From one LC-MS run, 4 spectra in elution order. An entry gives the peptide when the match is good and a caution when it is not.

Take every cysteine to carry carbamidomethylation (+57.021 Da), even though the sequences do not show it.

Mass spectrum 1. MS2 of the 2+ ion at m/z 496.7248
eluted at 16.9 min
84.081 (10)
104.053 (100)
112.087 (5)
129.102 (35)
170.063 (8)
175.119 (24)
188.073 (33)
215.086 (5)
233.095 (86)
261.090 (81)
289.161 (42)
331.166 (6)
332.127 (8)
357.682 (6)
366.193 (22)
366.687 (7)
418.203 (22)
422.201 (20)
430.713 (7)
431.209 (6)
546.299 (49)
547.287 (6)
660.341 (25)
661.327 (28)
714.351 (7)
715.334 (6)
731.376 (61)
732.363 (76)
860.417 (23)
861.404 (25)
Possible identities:
1) MEAN(deam)KENR, near certain
Assigned peaks:
84.081 (10) [immonium K-NH3]
104.053 (100) [immonium M]
112.087 (5) [immonium R-NH3]
129.102 (35) [n/a]
170.063 (8) [n/a]
175.119 (24) [y1]
188.073 (33) [n/a]
215.086 (5) [n/a]
233.095 (86) [a2]
261.090 (81) [b2]
289.161 (42) [y2]
331.166 (6) [y5^2]
332.127 (8) [b3]
357.682 (6) [y6-H2O^2]
366.193 (22) [n/a]
366.687 (7) [y6^2]
418.203 (22) [y3]
422.201 (20) [y7-H2O^2]
430.713 (7) [n/a]
431.209 (6) [y7^2]
546.299 (49) [y4]
547.287 (6) [n/a]
660.341 (25) [n/a]
661.327 (28) [y5]
714.351 (7) [y6-H2O]
715.334 (6) [y6-NH3]
731.376 (61) [n/a]
732.363 (76) [y6]
860.417 (23) [n/a]
861.404 (25) [y7]

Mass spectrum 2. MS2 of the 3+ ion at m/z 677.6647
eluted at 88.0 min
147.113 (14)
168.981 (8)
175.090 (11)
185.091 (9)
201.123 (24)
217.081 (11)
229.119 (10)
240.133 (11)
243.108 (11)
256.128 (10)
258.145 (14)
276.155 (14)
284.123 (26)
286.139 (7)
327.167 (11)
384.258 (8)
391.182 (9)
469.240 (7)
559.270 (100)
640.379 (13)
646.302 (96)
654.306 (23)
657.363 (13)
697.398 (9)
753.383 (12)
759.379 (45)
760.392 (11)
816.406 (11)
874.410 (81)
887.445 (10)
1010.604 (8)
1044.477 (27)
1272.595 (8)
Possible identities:
1) EEEKGVVTN(deam)GLDLSPADEK, very likely
Assigned peaks:
147.113 (14) [y1]
168.981 (8) [n/a]
175.090 (11) [n/a]
185.091 (9) [SP internal]
201.123 (24) [VT internal]
217.081 (11) [TN(deam) internal]
229.119 (10) [LD internal]
240.133 (11) [n/a]
243.108 (11) [n/a]
256.128 (10) [SPA internal]
258.145 (14) [y2-H2O]
276.155 (14) [y2]
284.123 (26) [PAD internal]
286.139 (7) [N(deam)GL internal]
327.167 (11) [n/a]
384.258 (8) [KGVV internal]
391.182 (9) [y3]
469.240 (7) [n/a]
559.270 (100) [y5]
640.379 (13) [n/a]
646.302 (96) [y6]
654.306 (23) [b6-H2O]
657.363 (13) [n/a]
697.398 (9) [n/a]
753.383 (12) [b7-H2O]
759.379 (45) [y7]
760.392 (11) [n/a]
816.406 (11) [n/a]
874.410 (81) [y8]
887.445 (10) [n/a]
1010.604 (8) [n/a]
1044.477 (27) [b10]
1272.595 (8) [b12]

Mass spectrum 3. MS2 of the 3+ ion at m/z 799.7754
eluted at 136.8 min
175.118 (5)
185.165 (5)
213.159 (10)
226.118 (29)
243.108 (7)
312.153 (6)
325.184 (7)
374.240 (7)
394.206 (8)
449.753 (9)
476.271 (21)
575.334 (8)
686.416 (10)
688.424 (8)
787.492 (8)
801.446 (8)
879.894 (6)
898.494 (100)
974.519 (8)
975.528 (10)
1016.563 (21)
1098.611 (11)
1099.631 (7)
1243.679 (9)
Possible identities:
1) VKTPSFGVSAPQVSIPDVNVNLK selected as M+1, likely
2) VKTPSFGVSAPQ(deam)VSIPDVNVNLK, long shot
Assigned peaks (first sequence):
175.118 (5) [n/a]
185.165 (5) [n/a]
213.159 (10) [n/a]
226.118 (29) [PQ internal]
243.108 (7) [n/a]
312.153 (6) [PDV internal]
325.184 (7) [PQV internal]
374.240 (7) [y3]
394.206 (8) [n/a]
449.753 (9) [y8^2]
476.271 (21) [n/a]
575.334 (8) [n/a]
686.416 (10) [y6]
688.424 (8) [n/a]
787.492 (8) [n/a]
801.446 (8) [y7]
879.894 (6) [n/a]
898.494 (100) [y8]
974.519 (8) [b10]
975.528 (10) [b10 iso1]
1016.563 (21) [n/a]
1098.611 (11) [y10]
1099.631 (7) [n/a]
1243.679 (9) [n/a]

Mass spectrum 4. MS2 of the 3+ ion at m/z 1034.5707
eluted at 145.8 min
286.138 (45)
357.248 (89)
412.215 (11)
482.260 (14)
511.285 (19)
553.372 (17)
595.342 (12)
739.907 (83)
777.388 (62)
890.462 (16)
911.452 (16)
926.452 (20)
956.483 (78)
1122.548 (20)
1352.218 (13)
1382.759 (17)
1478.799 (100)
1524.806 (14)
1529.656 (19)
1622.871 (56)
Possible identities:
1) DGILTLANNVTPAKDVPPLSETEATPVPIK selected as M+1, toss-up
Assigned peaks:
286.138 (45) [b3]
357.248 (89) [y3]
412.215 (11) [NVTP internal]
482.260 (14) [b5-H2O]
511.285 (19) [PAKDV internal]
553.372 (17) [y5]
595.342 (12) [b6-H2O]
739.907 (83) [y14^2]
777.388 (62) [n/a]
890.462 (16) [n/a]
911.452 (16) [n/a]
926.452 (20) [n/a]
956.483 (78) [n/a]
1122.548 (20) [n/a]
1352.218 (13) [n/a]
1382.759 (17) [n/a]
1478.799 (100) [y14]
1524.806 (14) [n/a]
1529.656 (19) [n/a]
1622.871 (56) [b16]

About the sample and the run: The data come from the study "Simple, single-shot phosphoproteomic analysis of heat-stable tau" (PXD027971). Species in the dataset: Macaca mulatta and Rattus norvegicus. The sample: material: dorsolateral prefrontal cortex; time: 7 years of age; age group: young; extract: heat-stable fraction, total lysate (unenriched). The enzyme used for digestion was trypsin. Instrument for these spectra: Q Exactive.